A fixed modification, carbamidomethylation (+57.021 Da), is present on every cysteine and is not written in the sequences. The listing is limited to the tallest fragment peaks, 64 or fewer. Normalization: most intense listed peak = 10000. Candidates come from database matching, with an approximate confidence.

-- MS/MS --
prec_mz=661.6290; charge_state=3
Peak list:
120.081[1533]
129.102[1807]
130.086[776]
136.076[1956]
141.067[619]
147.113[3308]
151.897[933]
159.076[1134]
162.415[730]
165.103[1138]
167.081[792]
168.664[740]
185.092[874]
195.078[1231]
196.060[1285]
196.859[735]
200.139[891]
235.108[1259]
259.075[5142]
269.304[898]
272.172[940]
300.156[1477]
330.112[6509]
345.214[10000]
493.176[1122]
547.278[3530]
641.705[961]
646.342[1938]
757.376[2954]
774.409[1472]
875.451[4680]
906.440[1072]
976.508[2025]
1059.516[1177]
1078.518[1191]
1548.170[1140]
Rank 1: EM[Oxidation]AYFTTM[Oxidation]TTQVSDPTK 90%
Modifications: oxidation on M2 and oxidation on M8 | Calculated monoisotopic mass: 1981.8649 Da | Precursor mass error: +0.1 ppm | Explained intensity: 71% | Cleavages seen: 7 of 16 | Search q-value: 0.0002 | Species: Trichoplusia ni | Neutral mass: 1981.865 Da | Order not fixed by the main ion series: E1-M8, S13-D14, P15-T16
What each peak is: y3 at 345.214 | b3-H2O at 330.112 | b2-H2O at 259.075 | y8 at 875.451 | y5 at 547.278 | y1 at 147.113 | y7-NH3 at 757.376 | y9 at 976.508 | imm(Y) at 136.076 | y6 at 646.342 | y1-H2O at 129.102 | imm(F) at 120.081 | y7 at 774.409 | internal AY at 235.108 | b4-H2O at 493.176 | y1-NH3 at 130.086

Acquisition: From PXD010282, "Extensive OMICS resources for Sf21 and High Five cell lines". Organisms in this study: Spodoptera frugiperda and Trichoplusia ni. Peptides were generated by digestion with trypsin. Multiply charged fragments may be listed at their singly charged m/z, since the data were charge-deconvoluted.